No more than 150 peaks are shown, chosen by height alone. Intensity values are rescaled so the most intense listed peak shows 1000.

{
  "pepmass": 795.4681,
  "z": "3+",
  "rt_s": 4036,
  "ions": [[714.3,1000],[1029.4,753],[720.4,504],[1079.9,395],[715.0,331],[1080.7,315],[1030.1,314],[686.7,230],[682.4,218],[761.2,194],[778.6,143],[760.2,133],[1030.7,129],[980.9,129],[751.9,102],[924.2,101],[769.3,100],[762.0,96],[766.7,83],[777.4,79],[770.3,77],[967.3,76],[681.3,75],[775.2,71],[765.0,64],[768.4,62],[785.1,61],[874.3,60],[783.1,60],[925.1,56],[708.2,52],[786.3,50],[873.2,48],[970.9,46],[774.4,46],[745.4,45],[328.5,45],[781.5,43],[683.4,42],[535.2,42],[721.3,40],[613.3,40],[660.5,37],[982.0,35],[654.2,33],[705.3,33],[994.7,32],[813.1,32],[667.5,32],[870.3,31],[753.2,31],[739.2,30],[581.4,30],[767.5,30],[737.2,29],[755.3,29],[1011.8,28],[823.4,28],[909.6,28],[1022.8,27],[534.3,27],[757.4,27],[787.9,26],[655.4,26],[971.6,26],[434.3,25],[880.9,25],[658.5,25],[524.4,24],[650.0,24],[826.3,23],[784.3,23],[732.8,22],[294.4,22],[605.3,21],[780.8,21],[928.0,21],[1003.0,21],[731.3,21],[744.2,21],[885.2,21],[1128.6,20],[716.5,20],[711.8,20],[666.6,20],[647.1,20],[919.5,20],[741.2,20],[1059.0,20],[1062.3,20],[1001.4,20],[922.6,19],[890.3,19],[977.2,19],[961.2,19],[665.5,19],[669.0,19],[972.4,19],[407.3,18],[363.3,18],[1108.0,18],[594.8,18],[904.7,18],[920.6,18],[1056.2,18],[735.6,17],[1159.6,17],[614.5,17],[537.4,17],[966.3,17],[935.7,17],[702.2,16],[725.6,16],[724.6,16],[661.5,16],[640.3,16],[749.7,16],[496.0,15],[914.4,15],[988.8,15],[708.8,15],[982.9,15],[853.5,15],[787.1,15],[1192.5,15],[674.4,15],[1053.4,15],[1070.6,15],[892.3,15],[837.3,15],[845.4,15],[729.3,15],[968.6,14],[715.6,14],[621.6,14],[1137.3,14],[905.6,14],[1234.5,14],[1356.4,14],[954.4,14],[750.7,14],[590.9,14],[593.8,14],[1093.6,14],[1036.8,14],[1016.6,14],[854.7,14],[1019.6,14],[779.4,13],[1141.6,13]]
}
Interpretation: LLTPITTLTSEQIQK[Carbamidomethyl]LLASTR
Confidence in the match: tentative
Ion assignments:
- 434.3: y4
- 660.5: y6
- 766.7: y13++
- 924.2: y16++
- 980.9: y17++
- 1029.4: y18++
- 686.7: y18+++
- 1079.9: y19++
- 720.4: y19+++
- 714.3: y19-H2O+++
- 751.9: y20-H2O+++
- 661.5: y6 isotope

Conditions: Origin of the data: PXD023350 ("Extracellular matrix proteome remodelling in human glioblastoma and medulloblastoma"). The origin of the sample is Homo sapiens. Conditions of this sample: material: brain tissue; extract: decellularized extracellular matrix. The protease used was trypsin. Setup: LTQ Orbitrap Velos, CID. Low-resolution MS/MS; allow 0.5 m/z on fragment masses.